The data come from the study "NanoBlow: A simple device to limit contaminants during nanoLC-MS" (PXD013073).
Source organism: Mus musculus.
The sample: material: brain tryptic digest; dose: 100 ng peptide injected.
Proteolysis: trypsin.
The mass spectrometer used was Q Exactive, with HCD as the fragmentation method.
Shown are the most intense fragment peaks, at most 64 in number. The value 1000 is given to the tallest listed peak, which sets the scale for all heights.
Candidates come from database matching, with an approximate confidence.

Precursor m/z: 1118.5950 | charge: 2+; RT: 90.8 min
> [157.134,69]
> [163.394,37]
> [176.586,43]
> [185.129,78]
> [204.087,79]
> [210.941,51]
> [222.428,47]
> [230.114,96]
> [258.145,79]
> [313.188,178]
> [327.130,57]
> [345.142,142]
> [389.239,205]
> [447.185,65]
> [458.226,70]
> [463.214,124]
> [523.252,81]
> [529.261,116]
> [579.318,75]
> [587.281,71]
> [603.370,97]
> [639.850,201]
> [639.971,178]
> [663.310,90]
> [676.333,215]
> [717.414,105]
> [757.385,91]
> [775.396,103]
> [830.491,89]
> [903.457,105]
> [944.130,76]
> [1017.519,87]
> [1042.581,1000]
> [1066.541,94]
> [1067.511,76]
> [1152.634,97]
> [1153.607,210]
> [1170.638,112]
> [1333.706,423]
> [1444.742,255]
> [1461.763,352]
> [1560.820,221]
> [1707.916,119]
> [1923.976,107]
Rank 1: AIQTDFVQYQPDLNTILEK
Conf.: 90%
Next best: none
Modifications: none; Formula: C101H158N24O33; Precursor mass error: +14.8 ppm; Intensity explained: 78%; Cleavages seen: 12 of 18; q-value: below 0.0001; Protein's organism: Mus musculus; Observed mass: 2235.175 Da
Peak identities:
1042.581	y9
1333.706	y11
1461.763	y12
1444.742	y12-NH3
1560.820	y13
676.333	b6
1153.607	y10-NH3
389.239	y3
313.188	b3
345.142	QTD internal
1707.916	y14
529.261	b5
1170.638	y10
1923.976	y16
717.414	y6
903.457	b8
775.396	b7
603.370	y5
1152.634	y10-H2O
230.114	QT internal
757.385	b7-H2O
830.491	y7
1017.519	y17-H2O^2
258.145	y2-H2O
185.129	b2
458.226	IQTD internal
157.134	a2
327.130	QTD-H2O internal